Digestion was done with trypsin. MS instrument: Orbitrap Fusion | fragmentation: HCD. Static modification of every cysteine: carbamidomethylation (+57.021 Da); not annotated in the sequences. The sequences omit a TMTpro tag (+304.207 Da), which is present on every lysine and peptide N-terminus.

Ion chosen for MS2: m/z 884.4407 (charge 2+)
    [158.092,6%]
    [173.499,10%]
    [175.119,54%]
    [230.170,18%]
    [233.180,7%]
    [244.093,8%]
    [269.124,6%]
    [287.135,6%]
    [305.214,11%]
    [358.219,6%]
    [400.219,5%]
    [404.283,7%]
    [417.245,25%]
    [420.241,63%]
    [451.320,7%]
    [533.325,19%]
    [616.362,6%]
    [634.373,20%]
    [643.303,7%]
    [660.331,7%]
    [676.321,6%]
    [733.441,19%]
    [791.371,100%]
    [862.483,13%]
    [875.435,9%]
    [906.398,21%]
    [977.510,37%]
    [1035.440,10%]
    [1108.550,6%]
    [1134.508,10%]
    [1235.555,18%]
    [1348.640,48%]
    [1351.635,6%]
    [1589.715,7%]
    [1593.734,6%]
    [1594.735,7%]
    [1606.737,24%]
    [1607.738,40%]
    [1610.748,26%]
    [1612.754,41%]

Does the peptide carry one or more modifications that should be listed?
No, nothing to report.

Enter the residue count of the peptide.
Residues: 12.

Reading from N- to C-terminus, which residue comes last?
Arginine, i.e. R.

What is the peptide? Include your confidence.
DITVEDMNELER - 0.99

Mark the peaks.
| m/z | ion |
|---|---|
| 175.119 | y1 |
| 417.245 | y3 |
| 660.331 | y5 |
| 791.371 | y6 |
| 906.398 | y7 |
| 1035.440 | y8 |
| 1134.508 | y9 |
| 1235.555 | y10 |
| 1348.640 | y11 |
| 420.241 | b1 |
| 533.325 | b2 |
| 634.373 | b3 |
| 733.441 | b4 |
| 862.483 | b5 |
| 977.510 | b6 |
| 1108.550 | b7 |
| 1351.635 | b9 |
| 158.092 | y1-NH3 |
| 287.135 | y2-NH3 |
| 400.219 | y3-NH3 |
| 643.303 | y5-NH3 |
| 616.362 | b3-H2O |
| 875.435 | p-H2O^2 |
| 244.093 | NE internal |
| 305.214 | intact tag |

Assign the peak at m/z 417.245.
That peak, m/z 417.245, is y3: the last 3 residues (LER), charge 1+.

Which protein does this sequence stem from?
Similar to 5730405I09Rik protein (Predicted), isoform CRA_b (RGD1565969_predicted, A6KPN3), residues 189 to 200 (shared; other genes: 1).

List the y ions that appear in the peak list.
y1, y3, y5, y6, y7, y8, y9, y10 and y11.